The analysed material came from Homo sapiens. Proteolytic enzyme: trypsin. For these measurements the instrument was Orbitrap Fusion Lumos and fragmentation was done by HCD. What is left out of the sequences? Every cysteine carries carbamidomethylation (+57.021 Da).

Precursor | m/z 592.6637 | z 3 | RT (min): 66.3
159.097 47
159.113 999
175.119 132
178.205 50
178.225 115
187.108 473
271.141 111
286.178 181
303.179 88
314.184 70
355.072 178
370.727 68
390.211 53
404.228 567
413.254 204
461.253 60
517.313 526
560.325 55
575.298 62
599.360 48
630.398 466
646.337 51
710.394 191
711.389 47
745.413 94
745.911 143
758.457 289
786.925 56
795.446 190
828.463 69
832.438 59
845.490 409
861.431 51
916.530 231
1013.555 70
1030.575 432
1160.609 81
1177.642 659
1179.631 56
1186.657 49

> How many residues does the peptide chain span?
Number of residues: 15.

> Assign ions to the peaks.
175.119 y1, 303.179 y2, 404.228 y3, 517.313 y4, 630.398 y5, 758.457 y6, 845.490 y7, 916.530 y8, 1030.575 y9, 1177.642 y10, 710.394 y11++, 745.911 y12++, 795.446 y13++, 187.108 b2, 286.178 b3, 599.360 b5, 370.727 y6-H2O++, 828.463 y7-NH3, 1160.609 y10-NH3, 159.113 a2, 314.184 int(AK[+114.0429]), 413.254 int(VAK[+114.0429]), 461.253 int(AK[+114.0429]F), 560.325 int(VAK[+114.0429]F), 575.298 int(AK[+114.0429]FN)

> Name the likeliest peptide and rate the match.
1) SVVAK[+114.0429]FNASQLITQR | 0.99

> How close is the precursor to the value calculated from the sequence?
Calculated m/z 592.6636 implies an error of +0.2 ppm.

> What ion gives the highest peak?
m/z 159.113 is a2: the first 2 residues (SV), charge 1+, minus CO.